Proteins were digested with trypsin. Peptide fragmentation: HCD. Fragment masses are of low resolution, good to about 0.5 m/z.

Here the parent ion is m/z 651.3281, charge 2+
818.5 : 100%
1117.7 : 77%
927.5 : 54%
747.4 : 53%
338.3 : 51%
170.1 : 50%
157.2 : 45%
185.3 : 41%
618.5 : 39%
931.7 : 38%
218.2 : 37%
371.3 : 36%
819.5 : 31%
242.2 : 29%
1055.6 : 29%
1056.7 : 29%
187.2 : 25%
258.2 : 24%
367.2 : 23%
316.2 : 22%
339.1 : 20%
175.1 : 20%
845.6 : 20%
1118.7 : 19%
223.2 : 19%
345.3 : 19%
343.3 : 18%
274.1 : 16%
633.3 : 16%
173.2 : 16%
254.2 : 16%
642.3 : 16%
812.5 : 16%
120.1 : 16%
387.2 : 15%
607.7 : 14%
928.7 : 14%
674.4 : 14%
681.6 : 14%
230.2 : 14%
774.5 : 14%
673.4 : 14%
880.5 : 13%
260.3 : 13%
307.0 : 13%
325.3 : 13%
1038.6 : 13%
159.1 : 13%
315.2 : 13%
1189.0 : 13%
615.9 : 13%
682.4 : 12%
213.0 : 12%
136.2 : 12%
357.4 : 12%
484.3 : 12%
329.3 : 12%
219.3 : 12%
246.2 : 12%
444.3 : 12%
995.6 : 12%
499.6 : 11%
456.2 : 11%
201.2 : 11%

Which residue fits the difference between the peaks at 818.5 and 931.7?
The step is 113.2; leucine or isoleucine (L/I) has residue mass 113.1 and matches it.

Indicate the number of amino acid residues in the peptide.
Length: 11 residues.

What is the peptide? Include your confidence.
LAGELAEWQER (firm, 99%)

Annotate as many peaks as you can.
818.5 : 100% y6
1117.7 : 77% y9
927.5 : 54% ?
747.4 : 53% y5
338.3 : 51% ?
170.1 : 50% ?
157.2 : 45% a2 or y1-18
185.3 : 41% b2
618.5 : 39% y4
931.7 : 38% y7
218.2 : 37% ?
371.3 : 36% b4
819.5 : 31% y6 13C
242.2 : 29% b3
1055.6 : 29% ?
1056.7 : 29% ?
187.2 : 25% ?
258.2 : 24% ?
367.2 : 23% ?
316.2 : 22% ?
339.1 : 20% ?
175.1 : 20% y1
845.6 : 20% ?
1118.7 : 19% y9 13C
223.2 : 19% ?
345.3 : 19% ?
343.3 : 18% a4
274.1 : 16% ?
633.3 : 16% ?
173.2 : 16% ?
254.2 : 16% ?
642.3 : 16% precursor-18^2
812.5 : 16% ?
120.1 : 16% ?
387.2 : 15% ?
607.7 : 14% ?
928.7 : 14% ?
674.4 : 14% ?
681.6 : 14% ?
230.2 : 14% ?
774.5 : 14% ?
673.4 : 14% ?
880.5 : 13% ?
260.3 : 13% ?
307.0 : 13% ?
325.3 : 13% ?
1038.6 : 13% ?
159.1 : 13% imm W
315.2 : 13% ?
1189.0 : 13% ?
615.9 : 13% ?
682.4 : 12% ?
213.0 : 12% ?
136.2 : 12% ?
357.4 : 12% ?
484.3 : 12% b5
329.3 : 12% ?
219.3 : 12% ?
246.2 : 12% ?
444.3 : 12% ?
995.6 : 12% ?
499.6 : 11% ?
456.2 : 11% ?
201.2 : 11% ?

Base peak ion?
That peak, m/z 818.5, is y6: the last 6 residues (AEWQER), charge 1+.

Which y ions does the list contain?
y1, y4, y5, y6, y7 and y9.

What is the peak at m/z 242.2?
Ion b3 is the peak at m/z 242.2: the first 3 residues (LAG), charge 1+.

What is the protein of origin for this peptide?
Polyphosphate kinase-2-related domain-containing protein (DR_0132, Q9RY20), residues 39 to 49.